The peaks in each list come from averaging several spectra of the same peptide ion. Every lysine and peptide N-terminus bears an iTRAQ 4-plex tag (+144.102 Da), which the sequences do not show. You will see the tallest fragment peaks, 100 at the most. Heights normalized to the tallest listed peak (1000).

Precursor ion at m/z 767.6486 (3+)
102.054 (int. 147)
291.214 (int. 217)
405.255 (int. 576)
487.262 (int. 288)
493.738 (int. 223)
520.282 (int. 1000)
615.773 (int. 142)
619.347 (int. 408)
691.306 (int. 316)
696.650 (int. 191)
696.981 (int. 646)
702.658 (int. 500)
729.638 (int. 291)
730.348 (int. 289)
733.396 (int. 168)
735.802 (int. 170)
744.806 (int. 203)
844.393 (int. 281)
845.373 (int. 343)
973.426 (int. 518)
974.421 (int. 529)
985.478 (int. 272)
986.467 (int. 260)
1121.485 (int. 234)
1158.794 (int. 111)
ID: LNDENNEFS[Phospho]S[Phospho]NNVDNK (99%)
PTMs: phosphorylation on S9 and phosphorylation on S10 | Formula: C82[13C]6H139N25[15N]2O41P2 | Matched intensity: 55% | Bond coverage: 9 of 15
Annotated peaks:
  102.054 imm E
  291.214 y1
  405.255 y2
  487.262 b3
  520.282 y3
  615.773 y9-H3PO4(2+)
  619.347 y4
  730.348 b5
  733.396 y5
  844.393 b6
  973.426 b7
  974.421 b7 iso1

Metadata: Sample origin: Plasmodium falciparum. Fragmentation type: HCD.